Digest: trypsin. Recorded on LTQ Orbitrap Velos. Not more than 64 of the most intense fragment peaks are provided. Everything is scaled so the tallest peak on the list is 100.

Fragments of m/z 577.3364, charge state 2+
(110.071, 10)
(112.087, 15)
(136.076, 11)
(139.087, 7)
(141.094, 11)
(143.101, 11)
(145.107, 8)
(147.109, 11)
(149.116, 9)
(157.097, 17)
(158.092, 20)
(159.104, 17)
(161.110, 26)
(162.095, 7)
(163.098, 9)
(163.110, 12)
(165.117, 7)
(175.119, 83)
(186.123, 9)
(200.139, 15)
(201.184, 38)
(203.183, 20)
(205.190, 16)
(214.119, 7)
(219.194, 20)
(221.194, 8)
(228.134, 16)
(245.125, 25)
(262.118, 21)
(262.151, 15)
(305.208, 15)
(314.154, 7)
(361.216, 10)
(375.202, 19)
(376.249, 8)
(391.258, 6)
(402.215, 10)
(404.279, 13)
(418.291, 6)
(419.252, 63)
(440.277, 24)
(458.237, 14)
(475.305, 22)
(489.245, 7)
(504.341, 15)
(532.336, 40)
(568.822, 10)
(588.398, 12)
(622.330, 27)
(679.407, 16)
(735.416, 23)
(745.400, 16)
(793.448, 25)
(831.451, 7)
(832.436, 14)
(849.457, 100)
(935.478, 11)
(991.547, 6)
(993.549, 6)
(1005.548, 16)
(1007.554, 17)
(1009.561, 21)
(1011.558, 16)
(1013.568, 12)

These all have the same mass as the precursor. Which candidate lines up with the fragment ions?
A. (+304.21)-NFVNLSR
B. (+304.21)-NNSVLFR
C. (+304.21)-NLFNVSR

Answer: C ((+304.21)-NLFNVSR).

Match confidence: 0.98
Fragment assignments: 175.119: y1, 262.151: y2, 361.216: y3, 622.330: y5, 735.416: y6, 419.252: b1, 532.336: b2, 679.407: b3, 793.448: b4, 158.092: y1-NH3, 245.125: y2-NH3, 458.237: y4-NH3, 391.258: a1, 504.341: a2, 568.822: p-NH3²⁺, 375.202: LFN internal, 112.087: imm(R-NH3)